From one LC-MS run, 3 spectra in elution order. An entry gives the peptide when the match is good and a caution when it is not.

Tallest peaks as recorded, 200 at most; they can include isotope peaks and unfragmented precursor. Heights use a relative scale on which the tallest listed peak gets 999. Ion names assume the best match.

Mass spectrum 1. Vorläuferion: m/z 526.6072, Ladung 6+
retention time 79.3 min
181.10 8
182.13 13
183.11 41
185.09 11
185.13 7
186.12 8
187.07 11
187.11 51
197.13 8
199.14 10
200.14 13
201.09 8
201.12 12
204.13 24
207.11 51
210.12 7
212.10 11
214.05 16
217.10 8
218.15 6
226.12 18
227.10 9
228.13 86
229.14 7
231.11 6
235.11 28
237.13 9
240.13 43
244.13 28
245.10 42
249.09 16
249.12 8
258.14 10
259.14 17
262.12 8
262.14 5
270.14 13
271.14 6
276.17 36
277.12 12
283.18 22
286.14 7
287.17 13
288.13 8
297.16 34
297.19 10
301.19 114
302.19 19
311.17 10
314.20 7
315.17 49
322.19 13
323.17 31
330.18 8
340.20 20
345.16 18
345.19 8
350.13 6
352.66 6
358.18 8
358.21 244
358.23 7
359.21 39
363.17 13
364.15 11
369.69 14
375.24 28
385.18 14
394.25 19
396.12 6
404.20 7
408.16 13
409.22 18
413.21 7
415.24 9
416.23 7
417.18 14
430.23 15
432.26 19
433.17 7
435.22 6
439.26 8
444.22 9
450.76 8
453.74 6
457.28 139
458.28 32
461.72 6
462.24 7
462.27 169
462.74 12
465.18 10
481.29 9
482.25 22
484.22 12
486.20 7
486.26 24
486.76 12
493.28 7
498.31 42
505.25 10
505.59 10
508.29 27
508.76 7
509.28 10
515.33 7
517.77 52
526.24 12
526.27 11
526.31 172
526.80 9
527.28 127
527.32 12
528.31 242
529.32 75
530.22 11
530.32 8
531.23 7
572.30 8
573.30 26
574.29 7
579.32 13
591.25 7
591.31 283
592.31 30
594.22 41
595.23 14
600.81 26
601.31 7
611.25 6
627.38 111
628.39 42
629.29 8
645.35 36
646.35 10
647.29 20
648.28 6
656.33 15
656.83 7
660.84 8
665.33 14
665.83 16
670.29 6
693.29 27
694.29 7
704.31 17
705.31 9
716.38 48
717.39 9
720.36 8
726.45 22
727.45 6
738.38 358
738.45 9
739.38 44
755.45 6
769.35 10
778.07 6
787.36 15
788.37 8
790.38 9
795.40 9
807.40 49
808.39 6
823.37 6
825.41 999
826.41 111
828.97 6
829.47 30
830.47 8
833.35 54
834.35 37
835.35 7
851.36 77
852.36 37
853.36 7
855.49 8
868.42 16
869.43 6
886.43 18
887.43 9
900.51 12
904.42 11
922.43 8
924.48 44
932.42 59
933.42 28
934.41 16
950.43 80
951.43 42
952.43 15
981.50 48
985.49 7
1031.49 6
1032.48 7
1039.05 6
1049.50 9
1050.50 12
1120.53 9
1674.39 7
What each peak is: none
First choice: unidentified

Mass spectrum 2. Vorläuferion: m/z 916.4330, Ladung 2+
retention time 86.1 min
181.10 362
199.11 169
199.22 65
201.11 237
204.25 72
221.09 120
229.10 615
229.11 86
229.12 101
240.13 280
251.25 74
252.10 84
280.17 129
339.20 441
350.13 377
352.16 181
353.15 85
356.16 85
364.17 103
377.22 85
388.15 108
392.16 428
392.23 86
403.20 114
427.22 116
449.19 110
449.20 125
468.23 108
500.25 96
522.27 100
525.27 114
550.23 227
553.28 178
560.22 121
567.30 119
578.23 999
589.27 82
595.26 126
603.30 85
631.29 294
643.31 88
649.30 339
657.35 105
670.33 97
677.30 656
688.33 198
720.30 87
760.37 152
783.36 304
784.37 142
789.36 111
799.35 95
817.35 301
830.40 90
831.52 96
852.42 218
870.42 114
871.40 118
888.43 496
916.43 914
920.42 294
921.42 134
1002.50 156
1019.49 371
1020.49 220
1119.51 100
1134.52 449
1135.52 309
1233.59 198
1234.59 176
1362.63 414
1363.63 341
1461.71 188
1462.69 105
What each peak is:
* 252.10 = b3-NH3
* 352.16 = b4-H2O
* 353.15 = b4-NH3
* 427.22 = internal-PTVE
* 553.28 = y5
* 631.29 = b12-NH3^2+
* 783.36 = y7
* 784.37 = y7 13C
* 830.40 = y15^2+
* 920.42 = y8
* 921.42 = y8 13C
* 1019.49 = y9
* 1020.49 = y9 13C
* 1134.52 = y10
* 1135.52 = y10 13C
* 1233.59 = y11
* 1234.59 = y11 13C
* 1362.63 = y12
* 1363.63 = y12 13C
* 1461.71 = y13
First choice: GNPTVEVDVHTESSFGR isolated at M+1 [very strong, 98%]
Share of listed intensity explained: 29% | Taxon: Chlorobaculum tepidum

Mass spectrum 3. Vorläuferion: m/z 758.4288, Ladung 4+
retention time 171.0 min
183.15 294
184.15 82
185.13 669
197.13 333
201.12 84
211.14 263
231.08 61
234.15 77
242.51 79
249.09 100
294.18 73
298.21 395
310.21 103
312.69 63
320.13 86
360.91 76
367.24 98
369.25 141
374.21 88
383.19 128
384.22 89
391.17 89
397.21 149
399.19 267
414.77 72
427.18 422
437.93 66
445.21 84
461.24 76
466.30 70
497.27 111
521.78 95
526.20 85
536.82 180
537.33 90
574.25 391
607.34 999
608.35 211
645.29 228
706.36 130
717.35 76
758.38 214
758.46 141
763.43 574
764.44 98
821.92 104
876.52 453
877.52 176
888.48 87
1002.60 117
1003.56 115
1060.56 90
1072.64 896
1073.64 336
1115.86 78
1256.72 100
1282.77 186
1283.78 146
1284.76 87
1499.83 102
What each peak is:
* 183.15 = internal-LP-CO
* 184.15 = internal-LP-CO 13C
* 185.13 = b2
* 197.13 = internal-PV
* 201.12 = internal-VT
* 211.14 = internal-LP
* 231.08 = internal-M[+15.9949]T-H2O
* 234.15 = y2
* 249.09 = internal-M[+15.9949]T
* 298.21 = b3
* 310.21 = internal-LPV
* 320.13 = internal-AM[+15.9949]T
* 367.24 = internal-LPGV
* 369.25 = b4
* 374.21 = internal-PIY
* 391.17 = internal-TAAM[+15.9949]
* 397.21 = y3
* 461.24 = internal-PIYS
* 466.30 = internal-PVIGV
* 497.27 = internal-PGVTAA
* 536.82 = y10^2+
* 537.33 = y10^2+ 13C
* 607.34 = y5
* 608.35 = y5 13C
* 763.43 = y7
* 764.44 = y7 13C
* 876.52 = y8
* 877.52 = y8 13C
* 1072.64 = y10
* 1073.64 = y10 13C
* 1256.72 = b15
* 1282.77 = y12
* 1283.78 = y12 13C
* 1499.83 = b18
First choice: AIIAGAGGAAHLPGVTAAM[+15.9949]TPLPVIGVPIYSK isolated at M+1 [strong, 85%]
Share of listed intensity explained: 70% | Taxon: Chlorobaculum tepidum

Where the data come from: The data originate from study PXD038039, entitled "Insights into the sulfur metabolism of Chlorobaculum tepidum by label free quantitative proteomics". The specimen is from Chlorobaculum tepidum TLS. The sample: material: whole cell lysate; time: 20 hours post incubation. Peptides were generated by digestion with trypsin. Frag. method: HCD.